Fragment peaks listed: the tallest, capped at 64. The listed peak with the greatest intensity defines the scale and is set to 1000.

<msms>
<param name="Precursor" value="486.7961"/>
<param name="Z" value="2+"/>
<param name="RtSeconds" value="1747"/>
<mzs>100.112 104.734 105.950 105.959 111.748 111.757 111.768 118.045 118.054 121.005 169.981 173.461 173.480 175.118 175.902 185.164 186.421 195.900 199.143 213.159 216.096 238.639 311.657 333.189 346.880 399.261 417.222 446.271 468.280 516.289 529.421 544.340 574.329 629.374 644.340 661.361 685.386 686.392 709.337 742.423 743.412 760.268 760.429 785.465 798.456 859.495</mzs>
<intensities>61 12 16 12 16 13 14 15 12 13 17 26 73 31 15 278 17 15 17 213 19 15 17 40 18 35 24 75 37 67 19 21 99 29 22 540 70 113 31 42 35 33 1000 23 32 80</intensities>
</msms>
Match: LVVSQLSAR [confident]
Molecular formula: C42H77N13O13
Theoretical neutral mass: 971.5764 Da
Precursor mass error: +1.3 ppm
Intensity explained: 73%
Bonds covered: 7 of 8
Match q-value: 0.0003
Peak labels: 760.43 y7, 661.36 y6, 185.16 a2, 213.16 b2, 574.33 y5, 859.50 y8, 446.27 y4, 742.42 y7-H2O, 333.19 y3, 399.26 b4, 175.12 y1, 644.34 y6-NH3, 216.10 internal SQ, 199.14 internal VV
Probable co-eluting peptide: GMVGIVAGGGR (2+), giving 417.22 y5, 516.29 y6, 629.37 y7, 686.39 y8, 785.47 y9

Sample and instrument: The sample is from Schizosaccharomyces japonicus. Sample details: material: vegetative cells; genotype: Pab2-TurboID fusion; treatment: bait: Pab2-TurboID proximity labeling; extract: streptavidin enrichment of biotinylated proteins. Protein cleavage by trypsin. For these measurements the instrument was Orbitrap Fusion and fragmentation was done by HCD.